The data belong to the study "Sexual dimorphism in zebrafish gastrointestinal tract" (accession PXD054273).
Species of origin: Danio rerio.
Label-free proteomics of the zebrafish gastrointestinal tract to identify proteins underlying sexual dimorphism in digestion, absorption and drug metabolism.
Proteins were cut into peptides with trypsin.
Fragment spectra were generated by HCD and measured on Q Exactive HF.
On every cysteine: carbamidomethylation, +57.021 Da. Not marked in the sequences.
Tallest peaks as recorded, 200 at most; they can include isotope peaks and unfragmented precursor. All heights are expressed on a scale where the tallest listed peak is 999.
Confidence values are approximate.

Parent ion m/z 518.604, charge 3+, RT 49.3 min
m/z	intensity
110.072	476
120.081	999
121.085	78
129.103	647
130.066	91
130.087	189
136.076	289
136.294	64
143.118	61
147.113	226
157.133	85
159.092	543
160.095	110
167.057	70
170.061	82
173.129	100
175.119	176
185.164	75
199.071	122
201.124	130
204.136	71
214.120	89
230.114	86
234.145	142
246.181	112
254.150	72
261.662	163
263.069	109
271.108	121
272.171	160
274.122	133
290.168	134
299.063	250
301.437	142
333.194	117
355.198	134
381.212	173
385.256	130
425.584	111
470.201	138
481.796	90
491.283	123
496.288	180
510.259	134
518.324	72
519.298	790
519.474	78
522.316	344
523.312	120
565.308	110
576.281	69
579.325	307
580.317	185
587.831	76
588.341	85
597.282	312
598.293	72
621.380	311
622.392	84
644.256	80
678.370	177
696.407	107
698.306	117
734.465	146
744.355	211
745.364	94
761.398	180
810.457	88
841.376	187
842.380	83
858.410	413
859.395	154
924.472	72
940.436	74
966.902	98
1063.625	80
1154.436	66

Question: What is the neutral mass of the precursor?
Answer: It comes to 1552.790 Da, via (m/z − 1.00728) × 3.

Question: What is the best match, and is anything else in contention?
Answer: KNPGVTVNFSEFSK (confidence 0.99)

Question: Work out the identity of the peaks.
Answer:
120.081,immonium F
121.085,immonium F M+1
129.103,y1-H2O
130.087,y1-NH3
147.113,y1
234.145,y2
254.150,internal PGV
290.168,b6-H2O++
355.198,internal PGVT
381.212,y3
496.288,b5
510.259,y4
579.325,b6-H2O
580.317,b6-NH3
597.282,y5
696.407,b7
744.355,y6
745.364,y6 M+1
810.457,b8
841.376,y7-NH3
842.380,y7-NH3 M+1
858.410,y7
940.436,y8-NH3

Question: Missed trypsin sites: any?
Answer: n = 1; after K1.

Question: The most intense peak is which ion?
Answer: m/z 120.081, ion immonium F, the immonium ion of phenylalanine.